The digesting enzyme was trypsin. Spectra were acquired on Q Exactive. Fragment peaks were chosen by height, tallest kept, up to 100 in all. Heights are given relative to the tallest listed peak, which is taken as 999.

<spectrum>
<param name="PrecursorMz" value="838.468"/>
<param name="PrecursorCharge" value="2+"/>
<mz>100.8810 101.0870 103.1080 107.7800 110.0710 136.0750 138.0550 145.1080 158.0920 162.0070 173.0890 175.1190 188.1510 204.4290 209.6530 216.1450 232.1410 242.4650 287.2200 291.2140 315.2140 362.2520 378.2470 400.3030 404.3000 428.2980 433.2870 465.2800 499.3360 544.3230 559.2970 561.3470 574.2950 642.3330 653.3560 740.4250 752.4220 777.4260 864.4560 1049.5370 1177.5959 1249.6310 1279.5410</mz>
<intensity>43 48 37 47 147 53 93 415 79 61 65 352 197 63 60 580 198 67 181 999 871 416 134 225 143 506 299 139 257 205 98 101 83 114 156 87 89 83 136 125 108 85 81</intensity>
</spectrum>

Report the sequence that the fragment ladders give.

The precursor m/z of 838.468 at charge 2+ translates to a neutral mass of 1674.921 Da.

y ladder from the C-terminus, baseline water + proton = 19.018:
y1 291.2140: +272.1962 = K(+144.10)
y2 362.2520: +71.0380 = A
y3 433.2870: +71.0350 = A
y4 561.3470: +128.0600 = Q
y6 777.4260: +216.0790 = a gap that may be D + T, or E + S (this step gives no order)
y7 864.4560: +87.0300 = S
y9 1049.5370: +185.0810 = a gap that may be A + N, or G + Q (this step gives no order)
y10 1177.5959: +128.0589 = Q
Gap from the last y ion to MH+: 498.33 = a gap that this step does not resolve

Reading from the N-terminal end, the b series starts at a proton (1.007):
b1 216.1450: +215.1377 = A with the terminal +144.10
b2 315.2140: +99.0690 = V
b3 428.2980: +113.0840 = L/I
b4 499.3360: +71.0380 = A

Reading, N- to C-terminus: [iTRAQ4plex]-AVLAQ{185.0810}S{216.0790}QAAK[iTRAQ4plex] (unresolved stretches are given as masses). I and L are not distinguished.

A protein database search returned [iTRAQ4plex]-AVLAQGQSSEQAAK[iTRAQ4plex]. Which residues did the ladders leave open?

185.0810: GQ, 185.080 by calculation
216.0790: SE, 216.075 by calculation
The peptide's calculated mass is 1674.914 Da.

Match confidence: 99%
Fragment annotation: y1 at 291.2140, y2 at 362.2520, y3 at 433.2870, y4 at 561.3470, y6 at 777.4260, y7 at 864.4560, y9 at 1049.5370, y10 at 1177.5959, b1 at 216.1450, b2 at 315.2140, b3 at 428.2980, b4 at 499.3360, y4-NH3 at 544.3230, a1 at 188.1510, a2 at 287.2200, a3 at 400.3030, cleaved tag at 145.1080